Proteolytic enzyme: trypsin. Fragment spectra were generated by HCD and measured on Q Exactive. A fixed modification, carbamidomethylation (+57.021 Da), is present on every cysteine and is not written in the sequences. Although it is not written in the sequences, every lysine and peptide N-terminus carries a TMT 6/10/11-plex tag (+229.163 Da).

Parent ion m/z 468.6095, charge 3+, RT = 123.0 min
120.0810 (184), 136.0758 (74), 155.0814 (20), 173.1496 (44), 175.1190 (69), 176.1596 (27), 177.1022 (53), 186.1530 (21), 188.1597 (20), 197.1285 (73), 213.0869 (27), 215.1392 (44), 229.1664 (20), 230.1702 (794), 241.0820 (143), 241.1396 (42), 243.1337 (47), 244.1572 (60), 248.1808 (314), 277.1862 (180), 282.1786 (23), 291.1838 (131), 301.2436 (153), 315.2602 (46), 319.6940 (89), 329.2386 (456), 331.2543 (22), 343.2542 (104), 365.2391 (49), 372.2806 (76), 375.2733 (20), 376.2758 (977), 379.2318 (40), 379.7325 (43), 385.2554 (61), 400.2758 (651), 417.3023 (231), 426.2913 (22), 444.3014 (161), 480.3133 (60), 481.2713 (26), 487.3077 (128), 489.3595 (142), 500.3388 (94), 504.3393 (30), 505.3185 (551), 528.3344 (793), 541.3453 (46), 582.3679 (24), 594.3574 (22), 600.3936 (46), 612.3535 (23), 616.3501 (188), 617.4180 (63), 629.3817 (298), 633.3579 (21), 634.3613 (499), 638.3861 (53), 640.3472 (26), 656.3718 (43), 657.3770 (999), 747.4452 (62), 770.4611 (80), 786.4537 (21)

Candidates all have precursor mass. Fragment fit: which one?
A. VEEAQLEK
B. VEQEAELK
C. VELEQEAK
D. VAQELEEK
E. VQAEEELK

Answer D: VAQELEEK. How many b and y ions does each candidate match? 3 for A, 3 for B, 2 for C, 9 for D and 6 for E.

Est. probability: 99%
Peaks accounted for: b4 (657.3770) | y1 (376.2758) | cleaved tag (230.1702) | b3 (528.3344) | b2 (400.2758) | y2 (505.3185) | y3 (634.3613) | b1 (329.2386) | a4 (629.3817) | y3-H2O (616.3501) | a1 (301.2436) | y2-H2O (487.3077) | a3 (500.3388) | b5 (770.4611) | a2 (372.2806) | y4 (747.4452) | y2-H2O 2+ (244.1572) | internal-EL (243.1337) | internal-EL-CO (215.1392) | b4-NH3 (640.3472)